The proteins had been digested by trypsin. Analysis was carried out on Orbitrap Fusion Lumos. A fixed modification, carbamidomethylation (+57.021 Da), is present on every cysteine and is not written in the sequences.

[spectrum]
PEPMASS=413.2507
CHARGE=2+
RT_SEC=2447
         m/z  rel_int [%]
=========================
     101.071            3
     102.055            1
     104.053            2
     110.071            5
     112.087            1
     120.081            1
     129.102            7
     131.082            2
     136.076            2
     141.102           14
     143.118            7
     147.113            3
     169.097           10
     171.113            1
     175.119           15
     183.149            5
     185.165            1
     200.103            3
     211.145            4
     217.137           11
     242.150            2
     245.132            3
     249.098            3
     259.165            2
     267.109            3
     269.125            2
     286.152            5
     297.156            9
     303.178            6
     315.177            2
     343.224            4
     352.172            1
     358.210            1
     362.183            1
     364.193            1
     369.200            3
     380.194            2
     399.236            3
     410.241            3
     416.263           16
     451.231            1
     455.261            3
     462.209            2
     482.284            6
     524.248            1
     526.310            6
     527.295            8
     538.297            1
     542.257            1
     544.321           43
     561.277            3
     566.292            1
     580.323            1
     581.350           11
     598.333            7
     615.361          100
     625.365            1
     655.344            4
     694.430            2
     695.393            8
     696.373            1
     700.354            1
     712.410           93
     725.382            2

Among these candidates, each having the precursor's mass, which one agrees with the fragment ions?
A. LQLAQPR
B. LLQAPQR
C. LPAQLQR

C. b and y ions that find a matching peak: 3 for A, 3 for B and 8 for C.

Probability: 0.99
Assigned peaks: 101.07 [imm Q], 112.09 [imm R-NH3], 141.10 [internal-PA-CO], 169.10 [internal-PA], 175.12 [y1], 183.15 [a2], 200.10 [internal-AQ], 211.15 [b2], 242.15 [internal-QL], 286.15 [y2-NH3], 297.16 [internal-PAQ], 303.18 [y2], 399.24 [y3-NH3], 410.24 [b4], 416.26 [y3], 526.31 [y4-H2O], 527.30 [y4-NH3], 538.30 [internal-PAQLQ], 544.32 [y4], 598.33 [y5-NH3], 615.36 [y5], 712.41 [y6]